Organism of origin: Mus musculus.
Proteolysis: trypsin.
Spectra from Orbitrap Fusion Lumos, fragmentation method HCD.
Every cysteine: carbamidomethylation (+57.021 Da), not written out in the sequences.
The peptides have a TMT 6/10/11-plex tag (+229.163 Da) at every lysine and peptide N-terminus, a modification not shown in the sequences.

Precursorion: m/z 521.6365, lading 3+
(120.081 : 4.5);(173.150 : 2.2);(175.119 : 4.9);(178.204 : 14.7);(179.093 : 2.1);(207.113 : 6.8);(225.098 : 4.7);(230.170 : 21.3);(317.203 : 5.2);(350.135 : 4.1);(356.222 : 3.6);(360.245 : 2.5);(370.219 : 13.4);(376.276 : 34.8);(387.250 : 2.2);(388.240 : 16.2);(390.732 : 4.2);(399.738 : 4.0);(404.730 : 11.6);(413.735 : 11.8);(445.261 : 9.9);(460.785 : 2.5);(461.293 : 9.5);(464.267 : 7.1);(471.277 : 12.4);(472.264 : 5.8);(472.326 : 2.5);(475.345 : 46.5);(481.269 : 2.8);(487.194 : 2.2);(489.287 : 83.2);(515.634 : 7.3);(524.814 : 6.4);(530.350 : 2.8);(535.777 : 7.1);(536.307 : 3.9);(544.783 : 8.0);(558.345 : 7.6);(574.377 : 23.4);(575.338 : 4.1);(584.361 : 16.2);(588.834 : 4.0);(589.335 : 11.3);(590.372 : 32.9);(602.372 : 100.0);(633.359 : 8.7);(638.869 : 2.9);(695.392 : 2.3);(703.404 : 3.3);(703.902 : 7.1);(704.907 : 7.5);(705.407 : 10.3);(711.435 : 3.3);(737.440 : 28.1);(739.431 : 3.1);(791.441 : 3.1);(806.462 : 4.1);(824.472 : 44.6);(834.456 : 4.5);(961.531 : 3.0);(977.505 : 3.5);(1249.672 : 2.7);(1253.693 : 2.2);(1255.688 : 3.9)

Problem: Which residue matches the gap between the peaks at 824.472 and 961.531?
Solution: Peak-to-peak difference 137.059; matches histidine (H), residue mass 137.059.

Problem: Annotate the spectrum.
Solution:
120.08: imm F
225.10: int(HS)
230.17: intact tag
317.20: b1
350.14: int(SFD)
360.25: a2
370.22: b5^2
376.28: y1
388.24: b2
404.73: b6-18^2
413.74: b6^2
461.29: a3
471.28: b3-18
472.26: y6-18^2
475.35: y2
481.27: y6^2
487.19: int(HSFD)
489.29: b3
515.63: precursor-18^3
535.78: b8-18^2
544.78: b8^2
574.38: a4
584.36: b4-18
590.37: y3
602.37: b4
711.44: a5
737.44: y4
739.43: b5
806.46: y5-18
824.47: y5
961.53: y6

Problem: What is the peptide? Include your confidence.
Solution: SATLHSFDVK [0.99]

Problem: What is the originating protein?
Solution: ATP-dependent RNA helicase DDX1 (Ddx1, Q91VR5), residues 407 to 416.

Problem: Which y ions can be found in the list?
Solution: y1, y2, y3, y4, y5 and y6.

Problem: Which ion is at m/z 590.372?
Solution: The peak at m/z 590.372 is y3: the last 3 residues (DVK), charge 1+.